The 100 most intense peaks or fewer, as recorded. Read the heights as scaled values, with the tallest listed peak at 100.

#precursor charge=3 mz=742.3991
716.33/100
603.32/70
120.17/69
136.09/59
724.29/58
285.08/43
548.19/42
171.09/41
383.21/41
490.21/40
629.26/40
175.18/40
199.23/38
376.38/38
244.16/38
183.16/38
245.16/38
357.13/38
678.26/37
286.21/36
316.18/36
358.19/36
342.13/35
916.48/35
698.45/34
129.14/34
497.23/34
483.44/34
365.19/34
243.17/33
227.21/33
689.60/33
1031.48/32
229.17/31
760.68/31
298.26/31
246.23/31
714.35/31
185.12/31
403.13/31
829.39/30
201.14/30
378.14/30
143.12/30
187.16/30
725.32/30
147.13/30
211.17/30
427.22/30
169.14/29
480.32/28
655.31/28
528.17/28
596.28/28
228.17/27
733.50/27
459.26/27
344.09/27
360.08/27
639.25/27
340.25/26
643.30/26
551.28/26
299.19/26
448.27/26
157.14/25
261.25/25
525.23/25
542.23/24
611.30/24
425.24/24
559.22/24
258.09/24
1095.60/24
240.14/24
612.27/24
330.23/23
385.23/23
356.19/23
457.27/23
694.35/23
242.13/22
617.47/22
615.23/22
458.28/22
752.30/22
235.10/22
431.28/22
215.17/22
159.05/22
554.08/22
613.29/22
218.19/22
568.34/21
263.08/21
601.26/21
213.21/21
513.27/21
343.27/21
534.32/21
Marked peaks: -
Assignment: none found

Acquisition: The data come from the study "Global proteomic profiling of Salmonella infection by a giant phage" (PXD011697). Species of origin: Salmonella phage SPN3US. The sample: material: cells; medium: M9CA medium with glucose. Cleavage enzyme: trypsin. For these measurements the instrument was Orbitrap Fusion Lumos. Fragment m/z values are accurate only to about 0.5.